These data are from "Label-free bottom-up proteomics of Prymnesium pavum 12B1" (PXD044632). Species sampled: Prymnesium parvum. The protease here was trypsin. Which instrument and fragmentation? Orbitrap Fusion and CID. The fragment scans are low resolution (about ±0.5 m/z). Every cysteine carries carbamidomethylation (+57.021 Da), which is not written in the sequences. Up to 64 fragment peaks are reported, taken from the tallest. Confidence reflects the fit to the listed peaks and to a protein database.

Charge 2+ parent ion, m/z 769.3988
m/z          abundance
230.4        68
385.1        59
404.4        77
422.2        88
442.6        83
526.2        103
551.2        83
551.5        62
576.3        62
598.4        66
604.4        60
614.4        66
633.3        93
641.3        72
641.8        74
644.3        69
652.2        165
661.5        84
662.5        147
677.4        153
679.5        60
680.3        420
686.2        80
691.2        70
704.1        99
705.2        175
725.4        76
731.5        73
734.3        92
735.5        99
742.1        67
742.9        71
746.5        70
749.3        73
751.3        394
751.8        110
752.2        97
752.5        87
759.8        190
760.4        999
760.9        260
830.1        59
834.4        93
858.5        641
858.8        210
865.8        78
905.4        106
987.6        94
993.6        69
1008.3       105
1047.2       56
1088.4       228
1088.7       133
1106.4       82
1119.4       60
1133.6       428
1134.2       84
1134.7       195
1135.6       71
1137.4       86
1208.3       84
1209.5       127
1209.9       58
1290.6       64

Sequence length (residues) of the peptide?
A total of 17 residues.

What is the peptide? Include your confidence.
AIAGHTEPGAGLSGATK
ID confidence: 0.99

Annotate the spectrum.
422.2 a5
551.2 b6
576.3 y6
604.4 y13-H2O++
633.3 y7
641.8 y14++
652.2 a7
662.5 b7-H2O
677.4 y15++
680.3 b7
749.3 a8
760.4 precursor-H2O++
834.4 b9
858.5 y10
905.4 b10
987.6 y11
1088.4 y12
1290.6 b15

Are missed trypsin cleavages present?
It has none.